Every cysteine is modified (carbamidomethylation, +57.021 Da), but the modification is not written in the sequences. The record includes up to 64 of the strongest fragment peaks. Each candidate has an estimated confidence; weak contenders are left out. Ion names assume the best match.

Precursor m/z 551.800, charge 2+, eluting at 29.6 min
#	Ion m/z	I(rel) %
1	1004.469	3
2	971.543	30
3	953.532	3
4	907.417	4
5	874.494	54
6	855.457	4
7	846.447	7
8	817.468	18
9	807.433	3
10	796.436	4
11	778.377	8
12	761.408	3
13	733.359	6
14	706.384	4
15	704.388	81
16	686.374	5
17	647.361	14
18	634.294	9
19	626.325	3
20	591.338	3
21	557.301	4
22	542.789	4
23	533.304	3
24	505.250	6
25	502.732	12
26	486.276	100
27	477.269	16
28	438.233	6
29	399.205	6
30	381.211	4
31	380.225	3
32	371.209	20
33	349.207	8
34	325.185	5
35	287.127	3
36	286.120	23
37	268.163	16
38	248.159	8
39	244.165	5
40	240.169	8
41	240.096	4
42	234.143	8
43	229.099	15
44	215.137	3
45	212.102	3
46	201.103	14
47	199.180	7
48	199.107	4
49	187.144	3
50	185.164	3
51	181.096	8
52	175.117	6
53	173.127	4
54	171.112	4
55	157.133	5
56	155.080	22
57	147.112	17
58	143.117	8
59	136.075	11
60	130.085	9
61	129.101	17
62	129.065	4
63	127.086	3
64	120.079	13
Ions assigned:
* 147.112 = y_1+ +K
* 248.159 = y_2+ +T
* 349.207 = y_3+ +T
* 477.269 = y_5+ +GA
* 647.361 = y_7+ +GL
* 704.388 = y_8+ +G
* 817.468 = y_9+ +I
* 874.494 = y_10+ +G
* 971.543 = y_11+ +P
* 486.276 = y_11++
* 229.099 = b_2+ +MP
* 286.120 = b_3+ +G
* 399.205 = b_4+ +I
* 626.325 = b_7+ +GGL
* 129.101 = y_1-H2O+
* 130.085 = y_1-NH3+
* 686.374 = y_8-H2O+
* 953.532 = y_11-H2O+
* 201.103 = a_2+
* 371.209 = a_4+
* 542.789 = precursor-H2O++
* 127.086 = int(PG-CO)
* 129.065 = int(GA)
* 143.117 = int(GI-CO)
* 155.080 = int(PG)
* 171.112 = int(GI)
* 268.163 = int(PGI)
* 325.185 = int(PGIG)
Call: MPGIGGLGATTK
Certainty: 99%
Modified residues: none
Chemical formula: C47H83N13O15S
Bonds covered: 9 of 11
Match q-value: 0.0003
Precursor neutral mass: 1101.585 Da
Stretches of unproven order: G6-L7, G8-A9

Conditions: Proteins were subjected to digestion with trypsin. Mass spectrometer: Orbitrap Exploris 480. Fragmentation method: HCD.